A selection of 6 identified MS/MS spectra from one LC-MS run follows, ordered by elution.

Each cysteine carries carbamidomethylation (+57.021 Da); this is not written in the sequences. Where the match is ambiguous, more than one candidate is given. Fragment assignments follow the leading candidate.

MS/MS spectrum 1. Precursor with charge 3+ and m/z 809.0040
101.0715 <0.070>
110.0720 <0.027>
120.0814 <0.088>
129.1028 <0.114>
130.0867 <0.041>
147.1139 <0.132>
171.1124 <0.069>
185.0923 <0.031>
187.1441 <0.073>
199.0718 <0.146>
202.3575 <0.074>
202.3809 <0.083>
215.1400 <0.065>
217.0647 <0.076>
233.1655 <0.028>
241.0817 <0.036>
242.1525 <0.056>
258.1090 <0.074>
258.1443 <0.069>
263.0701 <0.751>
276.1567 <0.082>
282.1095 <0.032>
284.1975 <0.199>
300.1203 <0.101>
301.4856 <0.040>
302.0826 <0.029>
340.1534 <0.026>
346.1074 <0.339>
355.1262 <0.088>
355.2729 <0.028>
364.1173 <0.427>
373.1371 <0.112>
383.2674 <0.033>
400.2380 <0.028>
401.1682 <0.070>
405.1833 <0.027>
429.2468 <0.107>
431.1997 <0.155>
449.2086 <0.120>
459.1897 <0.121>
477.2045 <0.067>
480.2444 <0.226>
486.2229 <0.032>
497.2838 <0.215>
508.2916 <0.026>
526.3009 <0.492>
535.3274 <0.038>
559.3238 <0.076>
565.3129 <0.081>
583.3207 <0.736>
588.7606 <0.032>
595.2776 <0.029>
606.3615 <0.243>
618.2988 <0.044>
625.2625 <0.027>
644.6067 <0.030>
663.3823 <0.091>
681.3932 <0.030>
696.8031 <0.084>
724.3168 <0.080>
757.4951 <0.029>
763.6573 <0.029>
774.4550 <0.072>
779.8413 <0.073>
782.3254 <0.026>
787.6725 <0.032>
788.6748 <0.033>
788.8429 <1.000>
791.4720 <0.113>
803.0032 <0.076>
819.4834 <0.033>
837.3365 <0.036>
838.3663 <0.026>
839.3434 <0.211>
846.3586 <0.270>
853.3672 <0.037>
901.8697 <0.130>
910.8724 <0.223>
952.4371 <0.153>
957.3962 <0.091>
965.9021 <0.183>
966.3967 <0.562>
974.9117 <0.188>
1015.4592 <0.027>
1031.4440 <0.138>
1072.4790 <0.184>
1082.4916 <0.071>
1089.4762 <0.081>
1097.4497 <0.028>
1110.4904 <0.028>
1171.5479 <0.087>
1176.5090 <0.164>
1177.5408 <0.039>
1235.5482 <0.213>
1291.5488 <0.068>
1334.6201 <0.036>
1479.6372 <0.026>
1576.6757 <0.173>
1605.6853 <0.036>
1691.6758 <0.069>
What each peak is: {"y1": 147.11, "y2": 276.16, "y4": 480.24, "y5": 595.28, "y6": 724.32, "y7": 839.34, "y8": 952.44, "y9": 1089.48, "y10": 1176.51, "y10++": 588.76, "y11": 1291.55, "y12++": 696.80, "y13": 1479.64, "y14": 1576.68, "y14++": 788.84, "y15": 1691.68, "y15++": 846.36, "y16++": 910.87, "y17++": 974.91, "y18++": 1031.44, "b2": 263.07, "b3": 364.12, "b4": 477.20, "y1-H2O": 129.10, "y1-NH3": 130.09, "y2-H2O": 258.14, "y9-NH3": 1072.48, "y14-H2O++": 779.84, "y15-H2O++": 837.34, "y16-H2O++": 901.87, "y17-H2O++": 965.90, "y17-NH3++": 966.40, "b2-CH4SO": 199.07, "b3-CH4SO": 300.12, "b3-H2O": 346.11, "b4-H2O": 459.19, "a4": 449.21, "precursor-CH4SO+++": 787.67, "precursor-H2O+++": 803.00, "int(PS)": 185.09, "int(TI-CO)": 187.14, "int(TI)": 215.14, "int(IQ)": 242.15, "int(QE)": 258.11, "int(QED-H2O)": 355.13, "int(QED)": 373.14, "int(DPST)": 401.17, "int(IQED)": 486.22, "int(PSTDSH)": 625.26, "Imm-Q": 101.07, "Imm-H": 110.07, "Imm-F": 120.08}
Rank 1: M(+15.99)DTIQEDPSTDSHIDEDGFEK (firm)
Neutral mass: 2423.990 Da

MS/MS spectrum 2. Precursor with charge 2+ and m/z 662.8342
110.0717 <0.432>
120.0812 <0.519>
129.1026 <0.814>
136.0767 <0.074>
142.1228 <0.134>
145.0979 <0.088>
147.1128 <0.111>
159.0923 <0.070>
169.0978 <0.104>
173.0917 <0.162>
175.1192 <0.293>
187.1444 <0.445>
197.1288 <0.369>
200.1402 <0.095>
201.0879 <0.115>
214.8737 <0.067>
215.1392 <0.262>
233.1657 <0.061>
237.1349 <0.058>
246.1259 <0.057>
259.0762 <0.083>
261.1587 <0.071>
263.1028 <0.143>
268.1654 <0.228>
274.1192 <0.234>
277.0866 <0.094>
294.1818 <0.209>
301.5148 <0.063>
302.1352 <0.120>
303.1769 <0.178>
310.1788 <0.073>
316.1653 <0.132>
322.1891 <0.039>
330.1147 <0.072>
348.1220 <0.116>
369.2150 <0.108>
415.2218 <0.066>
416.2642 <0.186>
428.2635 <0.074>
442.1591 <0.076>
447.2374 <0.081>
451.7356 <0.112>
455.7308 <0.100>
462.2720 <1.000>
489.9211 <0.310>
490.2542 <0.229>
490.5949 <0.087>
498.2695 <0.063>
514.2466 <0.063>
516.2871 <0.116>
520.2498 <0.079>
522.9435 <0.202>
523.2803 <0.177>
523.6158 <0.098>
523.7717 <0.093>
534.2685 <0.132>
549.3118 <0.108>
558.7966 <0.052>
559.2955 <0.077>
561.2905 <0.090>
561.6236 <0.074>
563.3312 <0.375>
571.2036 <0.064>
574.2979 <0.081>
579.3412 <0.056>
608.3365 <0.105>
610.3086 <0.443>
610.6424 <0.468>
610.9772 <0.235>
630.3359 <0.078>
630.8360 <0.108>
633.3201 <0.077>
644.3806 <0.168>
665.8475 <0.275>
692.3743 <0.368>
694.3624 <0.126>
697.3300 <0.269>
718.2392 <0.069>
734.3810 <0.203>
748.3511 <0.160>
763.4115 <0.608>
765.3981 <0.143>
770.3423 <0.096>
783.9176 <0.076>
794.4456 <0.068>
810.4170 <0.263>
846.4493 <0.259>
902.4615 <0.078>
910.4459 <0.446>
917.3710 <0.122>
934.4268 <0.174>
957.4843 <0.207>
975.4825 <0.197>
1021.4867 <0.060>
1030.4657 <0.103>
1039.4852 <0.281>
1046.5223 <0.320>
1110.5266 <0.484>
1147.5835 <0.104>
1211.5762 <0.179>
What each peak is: {"y1": 175.12, "y2": 303.18, "y3": 416.26, "y4": 563.33, "y5": 692.37, "y6": 763.41, "y7": 910.45, "y7++": 455.73, "y8": 1039.49, "y8++": 520.25, "y9": 1110.53, "y10": 1211.58, "b2": 215.14, "b4": 415.22, "y7-CH4SO": 846.45, "y8-H2O": 1021.49, "y9-CH4SO": 1046.52, "y10-CH4SO": 1147.58, "b2-H2O": 197.13, "b3-H2O": 268.17, "a2": 187.14, "precursor-CH4SO++": 630.84, "int(TAE)": 302.14, "int(AEM(+15.99)-H2O)": 330.11, "int(AEM(+15.99))": 348.12, "Imm-F": 120.08}
Rank 1: ITAEM(+15.99)AEFLQR (firm)
Neutral mass: 1323.654 Da

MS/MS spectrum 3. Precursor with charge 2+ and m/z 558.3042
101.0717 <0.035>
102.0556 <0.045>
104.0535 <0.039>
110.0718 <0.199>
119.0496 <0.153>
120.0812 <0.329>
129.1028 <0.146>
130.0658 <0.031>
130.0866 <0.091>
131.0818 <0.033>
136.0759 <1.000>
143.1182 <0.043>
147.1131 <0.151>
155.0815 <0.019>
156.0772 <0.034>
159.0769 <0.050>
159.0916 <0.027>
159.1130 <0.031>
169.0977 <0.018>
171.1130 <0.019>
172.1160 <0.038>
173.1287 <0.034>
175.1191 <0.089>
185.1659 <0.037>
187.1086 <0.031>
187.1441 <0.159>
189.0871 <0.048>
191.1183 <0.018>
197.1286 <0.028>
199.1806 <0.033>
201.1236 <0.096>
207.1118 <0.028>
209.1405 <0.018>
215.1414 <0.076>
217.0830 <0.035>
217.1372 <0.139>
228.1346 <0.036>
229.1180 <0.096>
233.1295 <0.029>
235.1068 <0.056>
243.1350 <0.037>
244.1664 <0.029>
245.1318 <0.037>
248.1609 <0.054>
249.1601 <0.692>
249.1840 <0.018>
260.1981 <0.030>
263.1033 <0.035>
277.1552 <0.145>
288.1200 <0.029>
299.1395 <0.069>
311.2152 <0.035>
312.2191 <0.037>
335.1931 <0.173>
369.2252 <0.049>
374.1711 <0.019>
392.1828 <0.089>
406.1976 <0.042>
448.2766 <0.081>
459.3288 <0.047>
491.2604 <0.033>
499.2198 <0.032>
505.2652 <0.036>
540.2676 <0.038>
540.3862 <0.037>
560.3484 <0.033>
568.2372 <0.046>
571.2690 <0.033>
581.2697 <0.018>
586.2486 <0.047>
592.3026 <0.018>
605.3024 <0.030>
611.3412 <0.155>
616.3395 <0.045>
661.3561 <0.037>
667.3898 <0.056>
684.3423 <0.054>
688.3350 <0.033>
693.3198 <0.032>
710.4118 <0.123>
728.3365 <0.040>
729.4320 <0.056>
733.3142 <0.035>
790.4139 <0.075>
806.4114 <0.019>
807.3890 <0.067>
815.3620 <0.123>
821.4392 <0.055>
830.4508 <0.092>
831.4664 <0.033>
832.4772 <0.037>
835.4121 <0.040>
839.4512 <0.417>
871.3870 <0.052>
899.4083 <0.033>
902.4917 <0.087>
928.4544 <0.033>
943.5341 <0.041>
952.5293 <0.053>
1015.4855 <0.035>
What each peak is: {"y1": 147.11, "y2": 248.16, "y3": 335.19, "y4": 448.28, "y5": 611.34, "y6": 710.41, "y7": 839.45, "y8": 952.53, "b2": 277.16, "b3": 406.20, "b4": 505.27, "y1-H2O": 129.10, "y1-NH3": 130.09, "y7-H2O": 821.44, "a2": 249.16, "int(IS-CO)": 173.13, "int(ST)": 189.09, "int(IS)": 201.12, "int(IE-CO)": 215.14, "int(EV)": 229.12, "int(IE)": 243.14, "int(EVY-H2O)": 374.17, "int(EVY)": 392.18, "Imm-E": 102.06, "Imm-Y": 136.08}
Rank 1: YIEVYISTK (firm)
Organism: Gallus gallus | Neutral mass: 1114.594 Da

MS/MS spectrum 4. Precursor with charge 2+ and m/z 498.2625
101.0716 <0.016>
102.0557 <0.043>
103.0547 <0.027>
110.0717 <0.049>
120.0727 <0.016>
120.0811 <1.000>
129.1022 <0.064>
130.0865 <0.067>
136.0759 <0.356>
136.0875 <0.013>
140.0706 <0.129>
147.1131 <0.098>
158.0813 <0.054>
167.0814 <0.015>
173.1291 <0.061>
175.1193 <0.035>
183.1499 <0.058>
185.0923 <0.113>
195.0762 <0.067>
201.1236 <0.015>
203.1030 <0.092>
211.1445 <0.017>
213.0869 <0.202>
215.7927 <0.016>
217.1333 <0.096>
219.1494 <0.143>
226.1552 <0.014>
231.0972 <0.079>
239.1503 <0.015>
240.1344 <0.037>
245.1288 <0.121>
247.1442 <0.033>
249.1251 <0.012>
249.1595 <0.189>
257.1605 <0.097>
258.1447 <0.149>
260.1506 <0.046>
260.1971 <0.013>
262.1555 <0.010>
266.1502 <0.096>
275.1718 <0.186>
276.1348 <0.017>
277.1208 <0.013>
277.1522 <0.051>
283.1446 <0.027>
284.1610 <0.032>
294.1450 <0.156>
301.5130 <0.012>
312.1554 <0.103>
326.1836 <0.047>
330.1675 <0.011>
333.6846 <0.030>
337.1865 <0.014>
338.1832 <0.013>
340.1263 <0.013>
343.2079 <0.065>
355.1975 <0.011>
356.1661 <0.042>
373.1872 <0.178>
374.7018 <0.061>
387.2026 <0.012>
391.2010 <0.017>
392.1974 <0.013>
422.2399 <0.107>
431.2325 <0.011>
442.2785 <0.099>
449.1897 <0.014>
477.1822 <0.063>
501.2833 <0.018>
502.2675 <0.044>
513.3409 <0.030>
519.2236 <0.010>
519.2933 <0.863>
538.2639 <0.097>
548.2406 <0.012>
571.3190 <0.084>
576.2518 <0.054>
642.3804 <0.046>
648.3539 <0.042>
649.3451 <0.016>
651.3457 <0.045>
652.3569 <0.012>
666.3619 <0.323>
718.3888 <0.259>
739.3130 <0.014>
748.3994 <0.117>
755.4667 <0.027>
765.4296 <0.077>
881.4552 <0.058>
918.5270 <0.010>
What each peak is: {"y1": 147.11, "y2": 275.17, "y3": 422.24, "y4": 519.29, "y4++": 260.15, "y5": 666.36, "y5++": 333.68, "y6": 765.43, "b2": 231.10, "b3": 330.17, "y1-H2O": 129.10, "y1-NH3": 130.09, "y2-H2O": 257.16, "y2-NH3": 258.14, "y4-H2O": 501.28, "y4-NH3": 502.27, "y6-NH3": 748.40, "y6-NH3++": 374.70, "b2-H2O": 213.09, "b3-H2O": 312.16, "a1": 102.06, "a2": 203.10, "int(TV-CO)": 173.13, "int(TV)": 201.12, "int(FP-CO)": 217.13, "int(VF-CO)": 219.15, "int(FP)": 245.13, "int(VF)": 247.14, "int(FQ)": 276.13, "int(PFQ)": 373.19, "int(FPF)": 392.20, "Imm-Q": 101.07, "Imm-F": 120.08}
Rank 1: ETVFPFQK (firm)
Neutral mass: 994.510 Da

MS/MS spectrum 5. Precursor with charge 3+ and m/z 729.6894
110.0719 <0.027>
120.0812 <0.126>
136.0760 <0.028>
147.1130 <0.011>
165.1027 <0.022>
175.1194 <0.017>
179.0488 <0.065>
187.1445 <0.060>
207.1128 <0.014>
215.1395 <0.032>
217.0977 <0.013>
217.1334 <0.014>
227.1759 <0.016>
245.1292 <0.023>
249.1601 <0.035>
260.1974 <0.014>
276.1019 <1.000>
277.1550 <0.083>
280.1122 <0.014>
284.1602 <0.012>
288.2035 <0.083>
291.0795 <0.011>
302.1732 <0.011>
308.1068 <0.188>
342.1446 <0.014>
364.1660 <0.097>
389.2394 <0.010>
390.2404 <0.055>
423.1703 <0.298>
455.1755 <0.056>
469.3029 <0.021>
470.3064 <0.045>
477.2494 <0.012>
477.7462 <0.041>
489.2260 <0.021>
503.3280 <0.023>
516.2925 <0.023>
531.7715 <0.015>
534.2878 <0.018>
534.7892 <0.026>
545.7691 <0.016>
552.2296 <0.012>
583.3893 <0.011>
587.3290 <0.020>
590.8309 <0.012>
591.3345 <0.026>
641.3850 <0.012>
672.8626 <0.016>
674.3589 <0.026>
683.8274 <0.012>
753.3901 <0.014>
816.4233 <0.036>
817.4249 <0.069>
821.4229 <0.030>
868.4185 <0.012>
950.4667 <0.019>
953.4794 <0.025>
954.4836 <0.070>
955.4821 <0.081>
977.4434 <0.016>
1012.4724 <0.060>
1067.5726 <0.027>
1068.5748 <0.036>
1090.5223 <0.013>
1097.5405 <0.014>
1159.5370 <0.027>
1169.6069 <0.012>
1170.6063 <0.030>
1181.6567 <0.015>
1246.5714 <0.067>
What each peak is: {"y1": 175.12, "y5": 516.29, "y6": 587.33, "y7": 674.36, "y8": 821.42, "y9": 950.47, "y10": 1097.54, "b2": 215.14, "b9": 977.44, "b9++": 489.23, "b10": 1090.52, "b10++": 545.77, "b12++": 683.83, "a2": 187.14, "Imm-H": 110.07, "Imm-F": 120.08}
Rank 1: LTGHHETSNIFEFSAGVANR (good)
Organism: Gallus gallus | Neutral mass: 2186.046 Da

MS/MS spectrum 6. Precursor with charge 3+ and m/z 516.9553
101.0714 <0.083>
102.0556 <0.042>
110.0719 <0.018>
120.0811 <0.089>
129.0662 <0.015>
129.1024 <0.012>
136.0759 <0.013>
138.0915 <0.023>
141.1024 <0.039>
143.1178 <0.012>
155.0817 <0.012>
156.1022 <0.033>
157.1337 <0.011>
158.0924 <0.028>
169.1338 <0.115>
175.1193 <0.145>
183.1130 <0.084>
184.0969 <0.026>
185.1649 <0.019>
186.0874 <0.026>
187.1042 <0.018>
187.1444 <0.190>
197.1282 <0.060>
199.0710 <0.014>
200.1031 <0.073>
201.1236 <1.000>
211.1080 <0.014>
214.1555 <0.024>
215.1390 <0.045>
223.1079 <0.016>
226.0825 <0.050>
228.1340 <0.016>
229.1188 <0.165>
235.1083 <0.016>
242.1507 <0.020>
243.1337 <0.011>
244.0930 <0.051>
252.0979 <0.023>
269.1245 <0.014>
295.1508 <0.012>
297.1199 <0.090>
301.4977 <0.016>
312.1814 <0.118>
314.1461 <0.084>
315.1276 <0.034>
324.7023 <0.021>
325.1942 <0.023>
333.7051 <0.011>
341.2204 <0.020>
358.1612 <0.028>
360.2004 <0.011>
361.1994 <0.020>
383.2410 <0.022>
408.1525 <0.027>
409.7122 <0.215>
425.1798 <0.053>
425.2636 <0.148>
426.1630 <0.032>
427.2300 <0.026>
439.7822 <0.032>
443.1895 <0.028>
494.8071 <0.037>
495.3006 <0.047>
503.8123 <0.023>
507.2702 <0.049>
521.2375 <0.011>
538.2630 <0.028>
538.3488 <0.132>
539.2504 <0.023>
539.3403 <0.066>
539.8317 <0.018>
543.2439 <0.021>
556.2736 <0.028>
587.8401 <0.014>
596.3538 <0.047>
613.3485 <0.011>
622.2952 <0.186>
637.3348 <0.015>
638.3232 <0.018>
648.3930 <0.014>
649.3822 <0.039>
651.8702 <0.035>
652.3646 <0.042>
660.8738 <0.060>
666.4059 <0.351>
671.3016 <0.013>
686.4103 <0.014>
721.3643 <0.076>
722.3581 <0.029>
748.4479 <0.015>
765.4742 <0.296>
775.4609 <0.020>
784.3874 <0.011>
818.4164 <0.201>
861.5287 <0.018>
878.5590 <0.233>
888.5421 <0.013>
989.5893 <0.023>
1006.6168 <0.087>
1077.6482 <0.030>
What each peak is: {"y1": 175.12, "y2": 312.18, "y3": 425.26, "y4": 538.35, "y5": 666.41, "y5++": 333.71, "y6": 765.47, "y6++": 383.24, "y7": 878.56, "y7++": 439.78, "y8": 1006.62, "y8++": 503.81, "y9": 1077.65, "y10++": 596.35, "y11++": 660.87, "b2": 229.12, "b3": 358.16, "b5": 543.24, "b6": 671.30, "b7": 784.39, "y1-NH3": 158.09, "y2-NH3": 295.15, "y5-NH3": 649.38, "y5-NH3++": 325.19, "y6-NH3": 748.45, "y7-NH3": 861.53, "y8-NH3": 989.59, "y8-NH3++": 495.30, "y10-NH3++": 587.84, "y11-H2O++": 651.87, "y11-NH3++": 652.36, "b2-H2O": 211.11, "a2": 201.12, "int(NA)": 186.09, "int(AQ)": 200.10, "int(QL-CO)": 214.16, "int(LE-CO)": 215.14, "int(EN-H2O)": 226.08, "int(VQ)": 228.13, "int(QL)": 242.15, "int(LE)": 243.13, "int(EN)": 244.09, "int(NAQ)": 314.15, "int(QLV)": 341.22, "int(NAQL)": 427.23, "int(ENAQ)": 443.19, "Imm-Q": 101.07, "Imm-E": 102.06, "Imm-H": 110.07}
Rank 1: DLENAQLVQILHR (firm)
Neutral mass: 1547.844 Da

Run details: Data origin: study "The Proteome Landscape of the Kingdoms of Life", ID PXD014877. The proteins underwent trypsin digestion. The fragmentation method was HCD, and the measurements were made on Q Exactive.